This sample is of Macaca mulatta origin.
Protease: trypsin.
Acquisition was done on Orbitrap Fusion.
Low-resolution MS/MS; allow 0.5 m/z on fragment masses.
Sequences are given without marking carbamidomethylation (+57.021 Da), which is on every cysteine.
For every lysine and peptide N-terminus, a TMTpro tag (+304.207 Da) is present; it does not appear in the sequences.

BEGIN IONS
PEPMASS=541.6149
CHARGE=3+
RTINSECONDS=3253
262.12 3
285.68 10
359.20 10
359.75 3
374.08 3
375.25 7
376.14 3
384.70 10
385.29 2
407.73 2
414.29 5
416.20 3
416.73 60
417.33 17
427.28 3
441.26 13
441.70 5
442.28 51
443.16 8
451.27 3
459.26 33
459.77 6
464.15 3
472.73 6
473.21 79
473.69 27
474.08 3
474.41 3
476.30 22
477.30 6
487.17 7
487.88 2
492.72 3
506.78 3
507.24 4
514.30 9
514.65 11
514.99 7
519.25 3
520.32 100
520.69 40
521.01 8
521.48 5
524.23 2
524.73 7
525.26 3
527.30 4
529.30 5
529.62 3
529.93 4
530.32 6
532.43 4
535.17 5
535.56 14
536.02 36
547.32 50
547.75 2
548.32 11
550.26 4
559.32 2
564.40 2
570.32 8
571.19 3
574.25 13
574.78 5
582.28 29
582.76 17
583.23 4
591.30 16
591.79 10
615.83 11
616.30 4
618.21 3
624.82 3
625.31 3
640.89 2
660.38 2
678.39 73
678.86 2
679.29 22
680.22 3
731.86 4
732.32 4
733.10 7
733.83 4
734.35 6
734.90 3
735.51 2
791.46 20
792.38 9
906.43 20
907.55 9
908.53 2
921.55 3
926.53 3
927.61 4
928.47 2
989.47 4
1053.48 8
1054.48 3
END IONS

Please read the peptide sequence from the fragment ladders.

The precursor appears at m/z 541.6149 with charge 3+; its neutral mass is 1621.823 Da.

y ions, from the C-terminus, starting at water plus a proton (19.018):
y2 262.12: +243.10 = perhaps D + Q, or E + N, or G + W, or R + S (order unknown)
y3 375.25: +113.13 = L/I
y4 476.30: +101.05 = T
y5 547.32: +71.02 = A
y6 678.39: +131.07 = M
y7 791.46: +113.07 = L/I
y8 906.43: +114.97 = D
y9 1053.48: +147.05 = a mass that would fit F, or M(+15.99)
Last y ion to MH+: 569.35 = perhaps H + Q, after taking off the terminal +304.21 (order unknown)

In the b series, reading runs from the N-terminus and begins at a proton (1.007):
b1 442.28: +441.27 = H with the terminal +304.21
b2 570.32: +128.04 = Q

Sequence with mass gaps: HQ(147.05 Da)DLMATL(243.10 Da). Leu and Ile weigh the same, so both are written L.

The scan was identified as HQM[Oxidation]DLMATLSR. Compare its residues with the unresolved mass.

M[Oxidation] weighs 147.035, for the gap of 147.05.
SR weighs 243.133, for the gap of 243.10.
Total: 1621.824 Da calculated, 1621.823 Da from the precursor.

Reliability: firm
Ions assigned: 262.12 (y2), 285.68 (b2++), 359.20 (b3++), 375.25 (y3), 414.29 (a1), 416.73 (b4++), 442.28 (b1), 443.16 (b1 isotope), 459.26 (y4-NH3), 473.21 (b5++), 476.30 (y4), 477.30 (y4 isotope), 527.30 (y9++), 536.02 (precursor-H2O+++), 547.32 (y5), 570.32 (b2), 571.19 (b2 isotope), 574.25 (b7++), 582.28 (y10-H2O++), 591.30 (y10++), 615.83 (b8-H2O++), 624.82 (b8++), 678.39 (y6), 791.46 (y7), 792.38 (y7 isotope), 906.43 (y8), 907.55 (y8 isotope), 1053.48 (y9), 1054.48 (y9 isotope)